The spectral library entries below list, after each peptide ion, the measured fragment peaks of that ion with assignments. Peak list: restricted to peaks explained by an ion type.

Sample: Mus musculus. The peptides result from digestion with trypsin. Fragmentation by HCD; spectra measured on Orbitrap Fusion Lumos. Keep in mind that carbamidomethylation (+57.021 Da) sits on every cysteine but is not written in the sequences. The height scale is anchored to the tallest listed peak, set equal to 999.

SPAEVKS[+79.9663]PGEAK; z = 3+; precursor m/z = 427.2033
129.102 999 y1-18
130.086 185 y1-17
147.113 216 y1
157.097 260 a2
167.081 44 b2-18
185.092 143 b2
200.140 50 y2-18
218.150 215 y2
238.119 51 b3-18
251.138 122 y5^2
256.129 55 b3
284.126 76 PGE internal
285.648 141 y6-98^2
297.666 65 b6-18^2
298.141 112 PAE internal
329.185 57 y3-18
385.169 61 b4
397.209 125 PAEV internal
398.195 127 y11^3
404.215 82 y4
448.218 63 y8^2
484.246 67 b5
499.267 150 y10-98^2
501.266 350 y5
503.739 49 y9-18^2
525.307 59 PAEVK internal
570.288 135 y6-98
698.384 65 y7-98
Estimated confidence: 99%

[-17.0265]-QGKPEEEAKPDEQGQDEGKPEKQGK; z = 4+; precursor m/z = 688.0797
186.123 296 y2-18
199.107 73 PE-28 internal
200.138 84 AK internal
204.134 95 y2
213.086 92 PD internal
227.102 181 PE internal
297.155 108 b3
314.182 71 y3-18
315.165 94 y3-17
332.191 92 y3
342.129 94 PDE internal
343.694 220 y6^2
355.198 79 KPE internal
356.144 123 PEE internal
394.205 65 b4
460.288 134 y4
470.189 61 PDEQ internal
483.257 114 PEKQ internal
485.185 101 PEEE internal
500.777 95 y9^2
523.249 81 b5
556.223 126 PEEEA internal
558.286 122 y10^2
590.613 191 y16^3
590.947 236 y16^3+i
596.776 67 b11^2
634.282 57 b6-18
650.827 88 y12^2
652.289 152 b6
668.368 110 y6-18
683.573 62 precursor-18^4
683.822 170 precursor-17^4
684.071 186 precursor-17^4+i
684.320 263 PEEEAK internal
686.381 999 y6
706.347 78 y13-17^2
779.378 121 y14^2
781.334 156 b7
818.379 193 y22^3
834.357 105 b8-18
852.369 331 b8
871.492 103 y8
875.382 213 b16^2
876.909 141 y16-17^2
885.415 454 y16^2
980.464 167 b9
1000.535 70 y9
1300.654 66 y12
Estimated confidence: 99%